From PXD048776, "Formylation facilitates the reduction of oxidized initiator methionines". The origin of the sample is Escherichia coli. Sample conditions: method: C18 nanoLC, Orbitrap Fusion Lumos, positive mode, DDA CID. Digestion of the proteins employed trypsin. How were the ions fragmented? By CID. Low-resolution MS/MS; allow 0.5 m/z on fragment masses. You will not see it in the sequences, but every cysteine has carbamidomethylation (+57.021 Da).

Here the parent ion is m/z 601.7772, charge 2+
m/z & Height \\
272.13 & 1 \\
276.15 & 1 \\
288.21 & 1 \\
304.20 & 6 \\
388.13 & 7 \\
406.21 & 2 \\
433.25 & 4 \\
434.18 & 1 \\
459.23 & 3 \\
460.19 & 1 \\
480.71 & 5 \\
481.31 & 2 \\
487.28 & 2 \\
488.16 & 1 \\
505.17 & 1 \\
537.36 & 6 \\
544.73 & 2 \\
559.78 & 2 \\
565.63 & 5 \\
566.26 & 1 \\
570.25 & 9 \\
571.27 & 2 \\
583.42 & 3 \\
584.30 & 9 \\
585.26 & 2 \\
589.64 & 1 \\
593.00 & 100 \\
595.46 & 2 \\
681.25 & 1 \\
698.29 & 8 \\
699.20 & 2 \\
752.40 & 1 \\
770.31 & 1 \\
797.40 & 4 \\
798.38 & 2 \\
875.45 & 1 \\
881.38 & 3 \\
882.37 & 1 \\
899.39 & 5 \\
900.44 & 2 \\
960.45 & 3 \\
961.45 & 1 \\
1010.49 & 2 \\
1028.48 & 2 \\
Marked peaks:
304.20: y2
433.25: y3
570.25: y4
698.29: y5
797.40: y6
960.45: y7
480.71: y7^2
537.36: y8^2
406.21: b3
899.39: b7
1028.48: b8
388.13: b3-H2O
881.38: b7-H2O
593.00: precursor-H2O^2
434.18: y3 13C
571.27: y4 13C
699.20: y5 13C
798.38: y6 13C
900.44: b7 13C
961.45: y7 13C
Ranking:
1. ELM(diox)VQHEER: 90%
Monoisotopic mass: 1201.5397 Da
Precursor error: +0.1 ppm
Cleavages seen: 8 of 8
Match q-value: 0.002
Organism: Escherichia coli
Order not shown by the fragments: none